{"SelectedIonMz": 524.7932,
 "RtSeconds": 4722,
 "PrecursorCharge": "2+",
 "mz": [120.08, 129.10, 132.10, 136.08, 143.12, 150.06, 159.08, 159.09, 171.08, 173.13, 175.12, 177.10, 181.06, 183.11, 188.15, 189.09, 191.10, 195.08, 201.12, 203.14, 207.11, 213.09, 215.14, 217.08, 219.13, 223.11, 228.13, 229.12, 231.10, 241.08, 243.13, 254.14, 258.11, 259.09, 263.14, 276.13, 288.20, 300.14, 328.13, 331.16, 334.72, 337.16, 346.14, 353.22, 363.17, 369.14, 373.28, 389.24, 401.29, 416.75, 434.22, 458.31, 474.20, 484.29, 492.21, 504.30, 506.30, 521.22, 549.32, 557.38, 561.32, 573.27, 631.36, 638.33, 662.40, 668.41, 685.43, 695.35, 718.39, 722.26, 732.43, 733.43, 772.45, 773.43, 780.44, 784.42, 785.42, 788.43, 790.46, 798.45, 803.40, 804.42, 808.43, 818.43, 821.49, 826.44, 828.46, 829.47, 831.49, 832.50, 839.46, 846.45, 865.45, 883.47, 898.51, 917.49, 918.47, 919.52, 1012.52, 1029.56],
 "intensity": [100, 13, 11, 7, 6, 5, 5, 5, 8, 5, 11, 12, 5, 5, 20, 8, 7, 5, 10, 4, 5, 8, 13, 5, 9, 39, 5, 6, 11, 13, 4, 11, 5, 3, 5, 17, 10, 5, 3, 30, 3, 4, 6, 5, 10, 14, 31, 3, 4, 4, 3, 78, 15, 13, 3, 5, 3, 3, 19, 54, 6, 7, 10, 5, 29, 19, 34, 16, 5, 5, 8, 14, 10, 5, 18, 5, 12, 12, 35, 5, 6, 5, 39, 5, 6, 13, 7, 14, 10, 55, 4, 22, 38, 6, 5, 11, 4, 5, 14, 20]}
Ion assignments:
- immonium F, 120.08
- y1, 175.12
- a2, 189.09
- b2, 217.08
- y2, 288.20
- b3-H2O, 346.14
- int(SFQ), 363.17
- y3, 401.29
- y7²⁺, 416.75
- y4, 458.31
- b4-H2O, 474.20
- b4, 492.21
- y5, 557.38
- b5-H2O, 573.27
- y6-NH3, 668.41
- y6, 685.43
- y7, 832.50
Putative peptide: ESFQVGILR [firm]
Mods: none; Chemical formula: C47H77N13O14; Intensity explained: 33%; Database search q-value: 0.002; Protein match: Proprotein convertase subtilisin/kexin type 7 (PCSK7, Q16549); Residues: 598-606; Order not shown by the fragments: E1-S2

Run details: Derived from Homo sapiens. Sample details: material: primary tumor tissue (colon); clinical group: colorectal adenocarcinoma; extract: HLA class I peptides (W6/32 immunoprecipitation). The analysis was done without digesting the sample with a protease. Source instrument: Orbitrap Ascend.